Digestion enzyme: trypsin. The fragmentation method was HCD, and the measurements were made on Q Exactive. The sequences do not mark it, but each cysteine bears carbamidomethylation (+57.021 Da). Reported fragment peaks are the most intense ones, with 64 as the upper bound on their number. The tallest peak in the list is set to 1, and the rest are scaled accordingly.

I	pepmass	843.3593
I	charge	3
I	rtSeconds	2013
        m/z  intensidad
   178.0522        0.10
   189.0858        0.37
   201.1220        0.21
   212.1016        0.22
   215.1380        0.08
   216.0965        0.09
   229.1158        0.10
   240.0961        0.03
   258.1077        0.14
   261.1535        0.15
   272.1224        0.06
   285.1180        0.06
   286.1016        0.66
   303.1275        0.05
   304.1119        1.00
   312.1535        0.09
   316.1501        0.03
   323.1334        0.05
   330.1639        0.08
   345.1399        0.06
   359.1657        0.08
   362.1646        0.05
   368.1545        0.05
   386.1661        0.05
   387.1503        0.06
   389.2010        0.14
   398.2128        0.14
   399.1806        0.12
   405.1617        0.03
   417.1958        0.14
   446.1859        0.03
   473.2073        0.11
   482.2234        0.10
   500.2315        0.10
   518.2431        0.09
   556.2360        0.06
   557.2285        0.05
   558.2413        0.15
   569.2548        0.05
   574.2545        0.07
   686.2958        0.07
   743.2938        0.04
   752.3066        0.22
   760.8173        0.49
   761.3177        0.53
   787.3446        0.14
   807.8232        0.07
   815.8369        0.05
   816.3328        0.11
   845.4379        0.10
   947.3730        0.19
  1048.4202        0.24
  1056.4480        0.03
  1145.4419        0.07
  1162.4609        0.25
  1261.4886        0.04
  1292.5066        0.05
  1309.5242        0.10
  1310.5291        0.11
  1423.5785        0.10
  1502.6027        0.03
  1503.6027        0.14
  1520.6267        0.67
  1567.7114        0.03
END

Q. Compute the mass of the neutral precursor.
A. First m/z − 1.00728, then × 3: 2527.056 Da.

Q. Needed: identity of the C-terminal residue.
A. Lysine, i.e. K.

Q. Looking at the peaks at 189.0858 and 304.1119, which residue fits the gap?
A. The difference is 115.0261, which corresponds to aspartate (D), residue mass 115.0269.

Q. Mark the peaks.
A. {"y2": 261.1535, "y3": 398.2128, "y4": 558.2413, "y5": 686.2958, "y6": 787.3446, "y7": 947.3730, "y8": 1048.4202, "y9": 1162.4609, "y10": 1309.5242, "y11": 1423.5785, "y12": 1520.6267, "y12++": 760.8173, "y18++": 1056.4480, "b2": 189.0858, "b3": 304.1119, "b4": 417.1958, "b5": 518.2431, "y9-NH3": 1145.4419, "y10-NH3": 1292.5066, "y12-H2O": 1502.6027, "y12-NH3": 1503.6027, "y12-NH3++": 752.3066, "y13-H2O++": 815.8369, "y13-NH3++": 816.3328, "b3-H2O": 286.1016, "b4-H2O": 399.1806, "b5-H2O": 500.2315, "a4": 389.2010, "internal-DL-CO": 201.1220, "internal-PN": 212.1016, "internal-LT": 215.1380, "internal-SQ": 216.0965, "internal-DL": 229.1158, "internal-SSQ-H2O": 285.1180, "internal-SSQ": 303.1275, "internal-DLT-H2O": 312.1535, "internal-SDL": 316.1501, "internal-DLT": 330.1639, "internal-PNFNT": 574.2545, "y12++ isotope": 761.3177, "y10 isotope": 1310.5291}

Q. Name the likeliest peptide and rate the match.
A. {"TSDLTSTSSQPNFNTCTQCHNK": "99%"}

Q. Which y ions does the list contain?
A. y2, y3, y4, y5, y6, y7, y8, y9, y10, y11, y12 and y18.